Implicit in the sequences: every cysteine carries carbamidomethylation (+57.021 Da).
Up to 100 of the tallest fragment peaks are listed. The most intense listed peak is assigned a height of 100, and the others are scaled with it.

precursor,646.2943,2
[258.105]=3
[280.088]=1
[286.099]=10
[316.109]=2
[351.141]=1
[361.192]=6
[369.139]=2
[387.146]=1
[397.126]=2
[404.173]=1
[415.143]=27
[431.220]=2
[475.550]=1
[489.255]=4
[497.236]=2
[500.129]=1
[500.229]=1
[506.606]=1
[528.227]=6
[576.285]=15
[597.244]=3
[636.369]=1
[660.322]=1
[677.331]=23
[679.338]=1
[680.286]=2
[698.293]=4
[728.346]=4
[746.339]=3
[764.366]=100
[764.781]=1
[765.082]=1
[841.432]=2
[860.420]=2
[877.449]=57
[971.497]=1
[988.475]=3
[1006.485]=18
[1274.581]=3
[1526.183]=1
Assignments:
258.105 a3+
286.099 b3+
316.109 int DAE
361.192 y2+
387.146 a4+
397.126 b4-H2O+
404.173 int STSQ
415.143 b4+
489.255 y3+
500.229 a5+
528.227 b5+
576.285 y4+
597.244 b6-H2O+
677.331 y5+
698.293 b7-H2O+
746.339 y6-H2O+
764.366 y6+
860.420 y7-NH3+
877.449 y7+
988.475 y8-H2O+
1006.485 y8+
Call: [Acetyl]-GDAEISTSQWR
ID confidence: near certain
Competing matches: none in contention
PTMs: acetylation on the N-terminus
Chemical formula: C54H82N16O21
Precursor mass error: -7.7 ppm
Explained intensity: 90%
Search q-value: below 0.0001
Residues whose order the peaks leave open: G1-A3, W10-R11

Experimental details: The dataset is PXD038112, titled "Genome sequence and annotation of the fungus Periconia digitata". Biological source: Periconia digitata. The peptides result from digestion with trypsin. Recorded on timsTOF Pro.